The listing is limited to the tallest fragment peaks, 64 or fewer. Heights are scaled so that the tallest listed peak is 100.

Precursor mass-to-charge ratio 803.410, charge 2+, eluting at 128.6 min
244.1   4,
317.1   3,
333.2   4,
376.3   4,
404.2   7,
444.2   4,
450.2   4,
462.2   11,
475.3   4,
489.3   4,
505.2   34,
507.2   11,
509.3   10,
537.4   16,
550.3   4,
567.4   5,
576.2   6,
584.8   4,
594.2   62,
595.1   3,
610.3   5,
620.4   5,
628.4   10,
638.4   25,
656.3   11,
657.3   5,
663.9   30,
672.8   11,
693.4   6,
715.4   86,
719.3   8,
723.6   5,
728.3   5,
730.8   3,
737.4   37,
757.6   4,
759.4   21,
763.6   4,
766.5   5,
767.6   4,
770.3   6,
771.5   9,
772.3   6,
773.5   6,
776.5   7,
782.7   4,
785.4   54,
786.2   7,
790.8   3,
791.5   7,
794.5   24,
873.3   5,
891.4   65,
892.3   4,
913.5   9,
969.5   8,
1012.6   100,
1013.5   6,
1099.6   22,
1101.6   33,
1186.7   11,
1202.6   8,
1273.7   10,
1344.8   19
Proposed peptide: [TMT6plex]-SSTPLPTVSSSAEN
Match confidence: 99%
Formula: C64[13C]4H113N16[15N]O27
Theoretical neutral mass: 1604.8096 Da
Matched intensity: 57%
Cleavages seen: 10 of 13
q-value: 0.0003
Source protein: Lamina-associated polypeptide 2, isoform beta (Tmpo, Q62733)
Observed mass: 1604.805 Da
Termini: one end was not made by the enzyme
Order not shown by the fragments: P4-L5, P6-T7, E13-N14
Identified fragments:
y3 +AEN 333.2
y5 +SS 507.2
y6 +S 594.2
y7 +V 693.4
y9 +PT 891.4
y11 +PL 1101.6
y12 +T 1202.6
b1 +[TMT6plex]-S 317.1
b2 +S 404.2
b3 +T 505.2
b5 +PL 715.4
b7 +PT 913.5
b8 +V 1012.6
b9 +S 1099.6
b10 +S 1186.7
b11 +S 1273.7
b12 +A 1344.8
y2-18 244.1
y5-18 489.3
y6-18 576.2
y9-18 873.3
a2 376.3
y6 M+1 595.1
y9 M+1 892.3
b8 M+1 1013.5

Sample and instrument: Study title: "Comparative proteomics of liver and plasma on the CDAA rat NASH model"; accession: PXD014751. Species of origin: Rattus norvegicus. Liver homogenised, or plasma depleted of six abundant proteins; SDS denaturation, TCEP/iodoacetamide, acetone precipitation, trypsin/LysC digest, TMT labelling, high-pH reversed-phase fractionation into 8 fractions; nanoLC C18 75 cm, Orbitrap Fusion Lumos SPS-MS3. Sample details: strain: Han Wistar (RjHan:WI); time: 12 weeks on diet; diet: CDAA and CSAA animals mixed in one TMT plex. The digest was prepared with trypsin. Mass spectrometer: Orbitrap Fusion Lumos. Fragmentation method: CID. Low-resolution MS/MS; allow 0.5 m/z on fragment masses.